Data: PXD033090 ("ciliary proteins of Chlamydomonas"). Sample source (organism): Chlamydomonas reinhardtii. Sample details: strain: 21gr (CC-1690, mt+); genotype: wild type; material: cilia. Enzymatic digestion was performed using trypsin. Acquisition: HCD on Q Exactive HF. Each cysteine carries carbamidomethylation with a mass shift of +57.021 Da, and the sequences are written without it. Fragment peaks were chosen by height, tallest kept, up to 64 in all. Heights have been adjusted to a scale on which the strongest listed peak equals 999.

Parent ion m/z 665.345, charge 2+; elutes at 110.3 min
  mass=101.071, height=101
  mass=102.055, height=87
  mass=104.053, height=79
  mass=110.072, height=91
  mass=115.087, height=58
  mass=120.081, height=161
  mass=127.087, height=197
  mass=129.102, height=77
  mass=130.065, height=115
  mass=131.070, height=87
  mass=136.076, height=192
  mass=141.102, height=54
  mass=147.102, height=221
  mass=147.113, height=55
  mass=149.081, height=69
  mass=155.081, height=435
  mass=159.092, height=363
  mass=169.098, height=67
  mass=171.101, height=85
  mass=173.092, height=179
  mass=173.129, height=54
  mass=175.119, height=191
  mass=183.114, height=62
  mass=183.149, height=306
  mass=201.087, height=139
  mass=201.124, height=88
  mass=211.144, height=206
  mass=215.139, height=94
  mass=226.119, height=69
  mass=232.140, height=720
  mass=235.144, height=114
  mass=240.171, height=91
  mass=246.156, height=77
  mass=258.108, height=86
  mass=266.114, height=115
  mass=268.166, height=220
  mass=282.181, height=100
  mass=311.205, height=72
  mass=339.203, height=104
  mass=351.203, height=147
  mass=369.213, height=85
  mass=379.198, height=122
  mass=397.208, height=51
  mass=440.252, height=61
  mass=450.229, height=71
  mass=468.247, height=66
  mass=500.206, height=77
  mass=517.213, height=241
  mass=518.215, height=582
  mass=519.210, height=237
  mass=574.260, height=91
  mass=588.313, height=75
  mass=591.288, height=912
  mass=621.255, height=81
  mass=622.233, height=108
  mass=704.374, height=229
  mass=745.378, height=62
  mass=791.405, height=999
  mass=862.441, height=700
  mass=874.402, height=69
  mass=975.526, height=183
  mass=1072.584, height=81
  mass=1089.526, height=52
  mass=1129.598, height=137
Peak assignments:
mz,ion
175.119,y1
232.140,y2
591.288,y5
704.374,y6
791.405,y7
862.441,y8
975.526,y9
1072.584,y10
1129.598,y11
201.087,b2
258.108,b3
468.247,b5
574.260,y5-NH3
173.092,a2
440.252,a5
127.087,int. GP-CO
155.081,int. GP
173.129,int. SL-CO
183.114,int. SL-H2O
183.149,int. PL-CO
201.124,int. SL
211.144,int. PL
268.166,int. GPL
282.181,int. PLA
339.203,int. GPLA
369.213,int. PLAS
397.208,int. EGPL
102.055,E immonium
120.081,F immonium
Suggested sequence: AEGPLASLPFDGR (prob. 99%)
PTMs: none; Calculated monoisotopic mass: 1328.6725 Da; Matched intensity: 62%; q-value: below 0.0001; Organism: Chlamydomonas reinhardtii; Precursor neutral mass: 1328.675 Da; Order not shown by the fragments: A1-E2, P9-D11